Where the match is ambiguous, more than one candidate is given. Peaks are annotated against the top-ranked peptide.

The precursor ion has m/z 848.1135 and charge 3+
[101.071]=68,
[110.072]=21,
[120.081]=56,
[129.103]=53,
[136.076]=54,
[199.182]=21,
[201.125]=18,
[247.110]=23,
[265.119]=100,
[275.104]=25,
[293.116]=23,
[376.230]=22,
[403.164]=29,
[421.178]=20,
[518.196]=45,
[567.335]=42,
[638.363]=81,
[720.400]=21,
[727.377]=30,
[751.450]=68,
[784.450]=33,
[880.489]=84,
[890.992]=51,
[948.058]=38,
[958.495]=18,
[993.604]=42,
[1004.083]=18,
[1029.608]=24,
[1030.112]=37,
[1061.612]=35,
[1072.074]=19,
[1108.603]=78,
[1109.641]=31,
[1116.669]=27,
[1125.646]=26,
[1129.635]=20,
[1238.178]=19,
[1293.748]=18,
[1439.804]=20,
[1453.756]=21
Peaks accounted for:
101.071: imm Q
129.103: y1-H2O
136.076: imm Y
265.119: a2
275.104: b2-H2O
293.116: b2
376.230: y6²⁺
403.164: b3-H2O
421.178: b3
518.196: b4-H2O
567.335: y4
638.363: y5
720.400: y12²⁺
751.450: y6
784.450: y13²⁺
880.489: y7
890.992: y15²⁺
1004.083: y17²⁺
1061.612: y18²⁺
1108.603: y9
Putative peptide: EYQDLLNVKM(+15.99)ALDIEIATYRK (confidence 0.90)
Elemental formula: C113H184N28O36S | Precursor error: +1.5 ppm | Intensity explained: 64% | Backbone bonds with an ion: 11 of 20 | Neutral mass: 2541.319 Da | Residues whose order the peaks leave open: E1-Y2, N7-V8, M10-L12, D13-I14, T18-K21

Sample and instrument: The biological material was derived from Homo sapiens. The peptides result from digestion with trypsin. The peptide ions were fragmented by HCD.